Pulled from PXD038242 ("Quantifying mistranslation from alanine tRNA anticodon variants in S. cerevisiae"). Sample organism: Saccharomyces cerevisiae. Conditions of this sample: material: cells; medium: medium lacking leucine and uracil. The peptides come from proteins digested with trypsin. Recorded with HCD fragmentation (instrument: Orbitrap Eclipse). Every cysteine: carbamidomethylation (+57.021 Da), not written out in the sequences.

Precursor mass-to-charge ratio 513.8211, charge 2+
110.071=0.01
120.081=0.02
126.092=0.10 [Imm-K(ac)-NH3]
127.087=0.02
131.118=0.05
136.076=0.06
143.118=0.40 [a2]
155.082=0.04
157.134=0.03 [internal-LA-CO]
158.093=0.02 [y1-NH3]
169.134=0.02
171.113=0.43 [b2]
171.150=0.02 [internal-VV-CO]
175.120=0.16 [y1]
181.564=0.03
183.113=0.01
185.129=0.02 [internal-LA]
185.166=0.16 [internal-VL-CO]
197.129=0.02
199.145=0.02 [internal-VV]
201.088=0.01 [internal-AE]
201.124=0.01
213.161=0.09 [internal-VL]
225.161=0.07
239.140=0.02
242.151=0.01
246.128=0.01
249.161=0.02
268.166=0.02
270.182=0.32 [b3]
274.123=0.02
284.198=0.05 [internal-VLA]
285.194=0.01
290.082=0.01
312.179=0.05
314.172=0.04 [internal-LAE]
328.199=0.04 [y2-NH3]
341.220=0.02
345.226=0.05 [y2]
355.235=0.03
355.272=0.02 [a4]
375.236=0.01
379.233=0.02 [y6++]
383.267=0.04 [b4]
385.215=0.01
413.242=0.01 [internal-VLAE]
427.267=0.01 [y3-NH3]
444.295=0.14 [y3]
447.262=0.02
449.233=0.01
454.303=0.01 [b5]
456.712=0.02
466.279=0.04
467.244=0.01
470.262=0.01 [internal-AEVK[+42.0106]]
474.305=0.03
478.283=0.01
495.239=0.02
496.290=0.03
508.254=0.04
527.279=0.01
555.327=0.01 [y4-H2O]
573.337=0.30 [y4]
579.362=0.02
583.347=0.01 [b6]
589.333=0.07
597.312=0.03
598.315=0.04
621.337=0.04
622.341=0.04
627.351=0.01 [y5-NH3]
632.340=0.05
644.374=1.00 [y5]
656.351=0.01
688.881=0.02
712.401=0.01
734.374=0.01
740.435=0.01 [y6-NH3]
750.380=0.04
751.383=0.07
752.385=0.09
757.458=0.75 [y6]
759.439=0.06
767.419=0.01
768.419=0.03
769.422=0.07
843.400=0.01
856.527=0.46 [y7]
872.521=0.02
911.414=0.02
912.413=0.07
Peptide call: AVVLAEVK[+42.0106]R, high
Modified residues: acetylation on K8; Chemical formula: C46H83N13O13; Precursor error: +4.2 ppm; Matched intensity: 74%; Backbone bonds with an ion: 7 of 8; Taxon: Saccharomyces cerevisiae